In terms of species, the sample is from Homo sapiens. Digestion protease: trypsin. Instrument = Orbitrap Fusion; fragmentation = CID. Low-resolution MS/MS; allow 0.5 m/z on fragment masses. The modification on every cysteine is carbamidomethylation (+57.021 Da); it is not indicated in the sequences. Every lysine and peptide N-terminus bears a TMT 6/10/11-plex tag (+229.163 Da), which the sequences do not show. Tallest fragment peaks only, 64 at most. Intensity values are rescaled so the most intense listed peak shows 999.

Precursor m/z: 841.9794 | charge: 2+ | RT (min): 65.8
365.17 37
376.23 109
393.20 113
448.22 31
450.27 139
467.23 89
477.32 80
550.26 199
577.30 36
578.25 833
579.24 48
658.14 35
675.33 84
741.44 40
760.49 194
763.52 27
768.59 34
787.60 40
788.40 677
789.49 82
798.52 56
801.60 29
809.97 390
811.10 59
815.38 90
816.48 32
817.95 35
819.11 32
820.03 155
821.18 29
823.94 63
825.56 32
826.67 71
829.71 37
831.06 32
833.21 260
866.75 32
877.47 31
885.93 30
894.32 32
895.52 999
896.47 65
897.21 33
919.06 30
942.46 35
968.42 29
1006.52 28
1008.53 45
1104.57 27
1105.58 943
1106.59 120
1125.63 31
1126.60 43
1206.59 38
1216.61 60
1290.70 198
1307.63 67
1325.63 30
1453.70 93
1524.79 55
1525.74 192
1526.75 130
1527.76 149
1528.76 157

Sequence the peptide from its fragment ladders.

With m/z 841.9794 and charge 2+, the precursor has a neutral mass of 1681.944 Da.

y-ion ladder, read starting at the C-terminus, from H2O plus a proton (19.018):
y1 376.23: +357.21 = K(+229.16)
y2 477.32: +101.09 = T
y4 741.44: +264.12 = a gap, perhaps T + Y
y5 798.52: +57.08 = G
y6 895.52: +97.00 = P
y7 1008.53: +113.01 = L/I
y8 1105.58: +97.05 = P
y10 1290.70: +185.12 = a gap, perhaps A + N, or G + Q
Remaining mass between the last y ion and MH+: 392.25 = Y with the terminal +229.16

b series, N-terminal end first, starting from the mass of a proton (1.007):
b1 393.20: +392.19 = Y with the terminal +229.16
b2 450.27: +57.07 = G
b4 675.33: +225.06 = a gap, perhaps P + Q
b5 788.40: +113.07 = L/I
b7 942.46: +154.06 = a gap, perhaps G + P
b9 1206.59: +264.13 = a gap, perhaps T + Y
b10 1307.63: +101.04 = T
Subtract the last b ion from the whole peptide (MH+, less water): 357.31 = K(+229.16)

From b 450.27, y 1105.58 and the neutral mass: 128.11 = Q

So far the sequence reads YGQPLPG<gap 264.13>TK, with masses in place of the unread parts. Read L as L or I.

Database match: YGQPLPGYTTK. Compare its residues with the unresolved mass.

264.13 = YT (calculated 264.111)
Calculated mass 1681.945 Da; observed 1681.944 Da.

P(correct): 99%
Explained peaks:
| m/z | ion |
|---|---|
| 895.52 | y6 |
| 1105.58 | y8 |
| 578.25 | b3 or y3 |
| 788.40 | b5 |
| 833.21 | precursor-H2O++ |
| 550.26 | a3 |
| 1290.70 | y10 |
| 760.49 | a5 |
| 450.27 | b2 |
| 1106.59 | y8 isotope |
| 393.20 | b1 |
| 376.23 | y1 |
| 675.33 | b4 |
| 789.49 | b5 isotope |
| 477.32 | y2 |
| 1307.63 | b10 |
| 896.47 | y6 isotope |
| 1216.61 | y9-NH3 |
| 798.52 | y5 |
| 1008.53 | y7 |
| 741.44 | y4 |
| 1206.59 | b9 |
| 365.17 | a1 |
| 942.46 | b7 |
| 877.47 | y6-H2O |
| 448.22 | y6++ |